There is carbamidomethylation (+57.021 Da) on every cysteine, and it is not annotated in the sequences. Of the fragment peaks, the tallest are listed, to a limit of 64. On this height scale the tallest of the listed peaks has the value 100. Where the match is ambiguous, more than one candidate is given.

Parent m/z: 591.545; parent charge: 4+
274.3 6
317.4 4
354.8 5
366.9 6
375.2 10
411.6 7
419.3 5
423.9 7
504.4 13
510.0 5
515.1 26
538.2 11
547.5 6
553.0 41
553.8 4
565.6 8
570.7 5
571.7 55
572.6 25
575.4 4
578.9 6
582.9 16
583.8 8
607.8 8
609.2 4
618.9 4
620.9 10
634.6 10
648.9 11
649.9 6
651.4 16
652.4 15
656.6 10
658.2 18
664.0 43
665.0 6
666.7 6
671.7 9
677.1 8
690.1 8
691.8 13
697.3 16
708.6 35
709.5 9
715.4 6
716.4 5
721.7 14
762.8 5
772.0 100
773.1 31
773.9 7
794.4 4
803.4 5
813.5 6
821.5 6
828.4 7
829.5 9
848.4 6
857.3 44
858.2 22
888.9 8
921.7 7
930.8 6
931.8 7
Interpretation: RHEFTAECPSVLDLGFETVR 0.99
Modifications: only the fixed ones
Formula: C103H159N29O33S
Monoisotopic mass: 2362.1376 Da
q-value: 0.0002
From protein: Beta-crystallin A4 (Cryba4, P56374)
Protein positions: 26-45
Species: Rattus norvegicus
Observed mass: 2362.151 Da
Stretches of unproven order: R1-D13, V19-R20
Peak annotations:
  274.3 y2
  375.2 y3
  504.4 y4
  651.4 y5
  708.6 y6
  821.5 y7
  772.0 b13++
  515.1 b13+++
  828.4 b14++
  553.0 b14+++
  857.3 b15++
  571.7 b15+++
  620.9 b16+++
  664.0 b17+++
  648.9 b11-H2O++
  709.5 y6 isotope

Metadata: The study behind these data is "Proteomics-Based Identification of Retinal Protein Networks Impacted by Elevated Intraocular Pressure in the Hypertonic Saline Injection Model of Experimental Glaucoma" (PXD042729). Organism of origin: Rattus norvegicus. The study asks how elevated intraocular pressure changes the retina proteome in a rat model of glaucoma. Ocular hypertension was induced in male retired breeder Brown Norway rats by hypertonic saline injection into an episcleral vein, and retinae were collected three weeks later. These were compared with normotensive control retinae by label-free shotgun proteomics, with selected proteins verified by targeted PRM. Proteolysis: trypsin. Mass spectrometer used: LTQ Orbitrap Velos. Expect fragment mass errors of up to 0.5 m/z.